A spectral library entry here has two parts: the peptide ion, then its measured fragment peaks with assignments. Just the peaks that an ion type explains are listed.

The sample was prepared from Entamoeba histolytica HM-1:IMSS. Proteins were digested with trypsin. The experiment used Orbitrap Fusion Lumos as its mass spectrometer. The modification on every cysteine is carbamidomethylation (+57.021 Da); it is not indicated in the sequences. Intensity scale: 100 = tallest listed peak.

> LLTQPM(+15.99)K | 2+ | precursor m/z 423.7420
733.389  12.9 y_6+
715.380  3.9 y_6-H2O+
669.390  10.0 y_6-CH4SO+
620.306  30.6 y_5+
556.309  22.1 y_5-CH4SO+
502.232  5.9 y_4-NH3+
501.250  5.0 y_4-H2O+
391.201  100.0 y_3+
373.188  4.0 y_3-H2O+
358.194  4.9 y_6-H2O++
327.202  22.0 y_3-CH4SO+
294.149  6.0 y_2+
227.175  20.2 b_2+
199.180  76.6 a_2+
147.113  21.9 y_1+
130.086  9.1 y_1-NH3+
129.102  21.2 y_1-H2O+
101.071  3.8 immonium Q
How sure: high

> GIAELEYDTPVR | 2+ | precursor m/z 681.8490
1192.584  49.9 y_10+
1121.546  36.1 y_9+
1103.539  8.5 y_9-H2O+
992.504  81.0 y_8+
879.420  100.0 y_7+
861.408  10.0 y_7-H2O+
750.378  76.0 y_6+
587.315  30.9 y_5+
472.288  65.2 y_4+
371.240  21.8 y_3+
371.193  19.5 b_4+
354.214  10.9 y_3-NH3+
353.182  4.2 b_4-H2O+
343.198  11.4 a_4+
314.171  14.1 internal-IAE
243.134  16.6 internal-EL
242.150  40.0 b_3+
225.123  6.1 internal-EL-H2O
215.139  19.9 internal-EL-CO
201.087  45.0 internal-AE
197.128  18.2 internal-PV
175.119  17.8 y_1+
173.092  13.9 internal-AE-CO
171.113  56.2 b_2+
169.134  4.3 internal-PV-CO
143.118  89.8 a_2+
How sure: high

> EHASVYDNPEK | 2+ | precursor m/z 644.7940
1022.479  86.8 y_9+
951.439  62.5 y_8+
916.381  11.5 b_8+
898.370  16.6 b_8-H2O+
864.414  22.0 y_7+
802.335  7.5 b_7+
784.327  6.9 b_7-H2O+
765.341  40.5 y_6+
748.316  5.8 y_6-NH3+
635.789  10.8 precursor-H2O++
602.279  14.5 y_5+
580.774  10.2 y_10++ iso1
580.271  9.1 y_10++
524.249  6.3 b_5+
506.236  18.1 b_5-H2O+
487.251  38.4 y_4+
470.226  9.9 y_4-NH3+
407.168  21.9 b_4-H2O+
393.142  8.5 internal-YDN
373.208  63.3 y_3+
355.197  6.5 y_3-H2O+
338.147  34.4 b_3+
320.135  28.9 b_3-H2O+
276.155  6.5 y_2+
267.109  98.8 b_2+
249.098  100.0 b_2-H2O+
239.114  14.1 a_2+
227.103  13.8 internal-PE
209.103  5.5 internal-HA
199.108  7.1 internal-PE-CO
147.113  30.1 y_1+
136.076  11.1 immonium Y
How sure: high

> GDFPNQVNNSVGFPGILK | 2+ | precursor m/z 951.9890
1584.860  5.7 y_15+ iso1
1583.858  4.2 y_15+
1487.800  8.0 y_14+ iso1
1486.798  6.7 y_14+
1372.752  8.2 y_13+
1355.734  4.9 y_13-NH3+
1244.698  23.7 y_12+
1227.667  2.4 y_12-NH3+
1145.630  42.6 y_11+
1128.611  5.8 y_11-NH3+
1031.589  12.5 y_10+
917.544  15.3 y_9+
866.465  4.9 y_16++ iso1
865.966  4.2 y_16++
830.511  13.2 y_8+
792.430  14.1 y_15++
783.919  7.2 y_15-NH3++
758.345  5.7 b_7+
741.318  4.5 b_7-NH3+
731.444  38.1 y_7+
674.423  10.2 y_6+
659.277  3.9 b_6+
642.251  5.6 b_6-NH3+
553.272  4.9 internal-PNQVN
531.220  4.2 b_5+
527.355  100.0 y_5+
487.231  4.1 internal-FPNQ
439.230  11.5 internal-PNQV
430.303  5.8 y_4+
381.250  11.7 internal-PGIL
373.280  4.1 y_3+
359.171  4.0 internal-FPN
340.161  34.5 internal-PNQ
320.124  6.2 b_3+
268.166  15.0 internal-PGI
260.197  20.1 y_2+
243.109  3.2 internal-NQ
242.186  3.0 y_2-H2O+
212.103  25.2 internal-PN
184.108  4.4 internal-PN-CO
155.081  6.5 internal-PG
How sure: high

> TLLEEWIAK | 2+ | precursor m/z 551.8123
1001.570  1.3 y_8+
888.481  42.5 y_7+
775.398  18.9 y_6+
757.385  2.2 y_6-H2O+
646.355  8.9 y_5+
558.255  10.0 internal-LEEW
517.314  6.3 y_4+
445.172  6.4 internal-EEW
429.214  1.8 internal-EWI
427.161  1.6 internal-EEW-H2O
372.176  6.7 internal-LEE
331.234  7.0 y_3+
328.223  2.1 b_3+
316.129  3.2 internal-EW
259.093  2.1 internal-EE
243.134  5.4 internal-LE
227.175  3.8 internal-LL
218.150  7.2 y_2+
215.139  29.8 b_2+
199.181  5.2 internal-LL-CO
197.128  1.9 b_2-H2O+
187.144  100.0 a_2+
185.128  1.5 internal-IA
159.091  3.9 immonium W
157.133  4.6 internal-IA-CO
147.113  6.6 y_1+
130.086  2.8 y_1-NH3+
129.102  7.5 y_1-H2O+
How sure: high